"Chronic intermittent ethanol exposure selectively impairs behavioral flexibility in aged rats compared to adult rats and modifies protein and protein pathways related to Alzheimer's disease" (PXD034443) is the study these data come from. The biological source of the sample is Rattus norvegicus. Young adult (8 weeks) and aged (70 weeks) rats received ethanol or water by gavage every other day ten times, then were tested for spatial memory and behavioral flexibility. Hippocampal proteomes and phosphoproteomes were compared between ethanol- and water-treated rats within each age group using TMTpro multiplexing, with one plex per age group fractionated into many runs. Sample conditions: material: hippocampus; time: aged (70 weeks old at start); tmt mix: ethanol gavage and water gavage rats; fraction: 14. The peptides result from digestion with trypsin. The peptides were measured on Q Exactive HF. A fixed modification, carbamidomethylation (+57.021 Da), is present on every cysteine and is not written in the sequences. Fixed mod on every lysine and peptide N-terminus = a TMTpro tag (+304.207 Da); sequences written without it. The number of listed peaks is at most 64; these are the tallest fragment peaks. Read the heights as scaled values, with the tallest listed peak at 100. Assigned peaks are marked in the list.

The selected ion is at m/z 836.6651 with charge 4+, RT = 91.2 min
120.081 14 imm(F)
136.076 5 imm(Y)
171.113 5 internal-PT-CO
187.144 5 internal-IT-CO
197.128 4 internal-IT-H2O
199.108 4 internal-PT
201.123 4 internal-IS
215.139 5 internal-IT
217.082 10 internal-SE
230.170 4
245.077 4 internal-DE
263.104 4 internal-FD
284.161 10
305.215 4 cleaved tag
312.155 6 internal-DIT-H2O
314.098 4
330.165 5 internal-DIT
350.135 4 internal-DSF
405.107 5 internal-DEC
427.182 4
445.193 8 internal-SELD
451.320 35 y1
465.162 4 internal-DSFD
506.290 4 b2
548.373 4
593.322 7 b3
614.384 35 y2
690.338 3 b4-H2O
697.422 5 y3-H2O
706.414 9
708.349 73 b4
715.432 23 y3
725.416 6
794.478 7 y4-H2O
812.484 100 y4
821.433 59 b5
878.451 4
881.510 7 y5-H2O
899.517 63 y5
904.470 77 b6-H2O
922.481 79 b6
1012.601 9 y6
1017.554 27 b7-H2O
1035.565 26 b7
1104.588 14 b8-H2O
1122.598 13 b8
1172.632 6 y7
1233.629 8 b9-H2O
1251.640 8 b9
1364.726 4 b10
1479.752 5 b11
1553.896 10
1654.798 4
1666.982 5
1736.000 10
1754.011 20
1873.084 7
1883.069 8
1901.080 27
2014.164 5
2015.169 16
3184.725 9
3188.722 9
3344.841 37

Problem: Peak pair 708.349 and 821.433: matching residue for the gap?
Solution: Delta = 113.084; match: leucine or isoleucine (L/I) (residue mass 113.084).

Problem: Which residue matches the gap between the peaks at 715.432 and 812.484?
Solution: Subtraction gives 97.052, which matches the residue mass of proline (P) (97.053).

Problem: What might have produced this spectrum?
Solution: SNSDITISELDVDSFDECISPTYK
Confidence: high, 99%

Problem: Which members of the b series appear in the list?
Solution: b2, b3, b4, b5, b6, b7, b8, b9, b10 and b11.

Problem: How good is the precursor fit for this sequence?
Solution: With a calculated m/z of 836.6650, the error comes to +0.1 ppm.

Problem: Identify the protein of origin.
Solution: Signal-induced proliferation-associated 1-like protein 1 (Sipa1l1, O35412), residues 174 to 197 (shared; other genes: 1).